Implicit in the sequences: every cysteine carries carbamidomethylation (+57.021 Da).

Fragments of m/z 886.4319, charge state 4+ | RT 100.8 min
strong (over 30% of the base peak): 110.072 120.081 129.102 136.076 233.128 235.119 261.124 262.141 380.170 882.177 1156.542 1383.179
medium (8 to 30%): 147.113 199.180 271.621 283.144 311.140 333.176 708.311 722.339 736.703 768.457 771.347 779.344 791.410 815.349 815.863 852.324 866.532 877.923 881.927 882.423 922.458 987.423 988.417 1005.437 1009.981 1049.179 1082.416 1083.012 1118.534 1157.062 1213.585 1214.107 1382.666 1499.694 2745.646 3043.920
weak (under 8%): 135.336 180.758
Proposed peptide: HPYFYAPELLFFAKRYKAAFTECCQAADK, probability 90%
PTMs: only the fixed ones; Error: +0.9 ppm; Share of listed intensity explained: 75%; Bonds covered: 13 of 28; Protein match: Albumin (ALB, P02768); Taxon: Homo sapiens; Residues the ladder does not order: H1-P2, F4-Y5, P7-E8, F12-F20, T21-E22, C23-A26
Marked peaks: Imm-H (110.07); Imm-F (120.08); y1-18 (129.10); Imm-Y (136.08); y1 (147.11); PY-28 internal (233.13); b2 (235.12); PY internal (261.12); y2 (262.14); YF-28 internal (283.14); YF internal (311.14); y3 (333.18); b3-18 (380.17); b5 (708.31); y18^3 (722.34); b6 (779.34); y7 (852.32); parent-18^4 (881.93); parent-17^4 (882.18); parent-17^4+i (882.42); b8-18 (987.42); b8 (1005.44); y26^3 (1049.18); y9 (1082.42); y18^2 (1083.01); b9 (1118.53); y19^2 (1156.54); b10-18 (1213.59); y23^2 (1382.67)

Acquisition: The sample was taken from Homo sapiens. The sample: material: cerebrospinal fluid; method: label-free nanoLC-MS/MS, Q Exactive DDA Top12. Precursor fragmentation: HCD.